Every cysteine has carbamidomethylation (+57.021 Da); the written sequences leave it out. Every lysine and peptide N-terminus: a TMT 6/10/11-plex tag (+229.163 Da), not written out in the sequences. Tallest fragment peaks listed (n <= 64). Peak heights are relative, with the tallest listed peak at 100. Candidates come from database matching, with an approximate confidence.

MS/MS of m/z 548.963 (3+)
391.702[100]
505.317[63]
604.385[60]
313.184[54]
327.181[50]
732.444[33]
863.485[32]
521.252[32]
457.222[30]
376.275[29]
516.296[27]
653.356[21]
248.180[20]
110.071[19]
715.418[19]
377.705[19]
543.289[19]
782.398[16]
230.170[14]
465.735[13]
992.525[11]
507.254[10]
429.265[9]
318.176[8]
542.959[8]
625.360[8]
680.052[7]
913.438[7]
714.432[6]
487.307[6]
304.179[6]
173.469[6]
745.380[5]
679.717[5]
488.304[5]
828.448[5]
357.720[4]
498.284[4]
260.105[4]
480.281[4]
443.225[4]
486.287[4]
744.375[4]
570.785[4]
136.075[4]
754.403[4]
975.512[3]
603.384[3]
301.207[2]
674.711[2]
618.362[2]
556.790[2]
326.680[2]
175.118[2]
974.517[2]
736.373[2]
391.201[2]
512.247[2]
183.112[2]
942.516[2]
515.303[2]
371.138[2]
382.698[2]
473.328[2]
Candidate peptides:
1. AQSHEMQVEK	0.99
Mods: only the fixed ones
Formula: C64[13C]8H119N17[15N]2O22S
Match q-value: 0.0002
From protein: asparagine--tRNA ligase (CTHT_0017050, G0S2F5)
Position in protein: 110-119
Order not fixed by the main ion series: none
Identified fragments: 376.275 -> y1, 505.317 -> y2, 604.385 -> y3, 732.444 -> y4, 863.485 -> y5, 992.525 -> y6, 301.207 -> b1, 429.265 -> b2, 516.296 -> b3, 653.356 -> b4, 327.181 -> b4²⁺, 782.398 -> b5, 391.702 -> b5²⁺, 913.438 -> b6, 457.222 -> b6²⁺, 521.252 -> b7²⁺, 570.785 -> b8²⁺, 487.307 -> y2-H2O, 714.432 -> y4-H2O, 715.418 -> y4-NH3, 357.720 -> y4-H2O²⁺, 974.517 -> y6-H2O, 498.284 -> b3-H2O, 318.176 -> b4-H2O²⁺, 382.698 -> b5-H2O²⁺, 512.247 -> b7-H2O²⁺, 488.304 -> a3, 625.360 -> a4, 754.403 -> a5, 542.959 -> parent-H2O³⁺, 543.289 -> parent-NH3³⁺, 260.105 -> int. MQ, 110.071 -> imm H, 230.170 -> cleaved tag

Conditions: Organism: Thermochaetoides thermophila. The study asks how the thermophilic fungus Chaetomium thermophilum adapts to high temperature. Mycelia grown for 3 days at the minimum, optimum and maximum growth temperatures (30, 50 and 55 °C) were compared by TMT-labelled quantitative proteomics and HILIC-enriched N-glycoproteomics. The sample: strain: CGMCC 3.17990; material: mycelium; medium: CCM medium; time: 3 days growth; temperature: 30, 50 and 55 °C mixed in one TMT set; fraction: 9. Digestion enzyme: trypsin. Instrument and fragmentation method: Q Exactive Plus, HCD.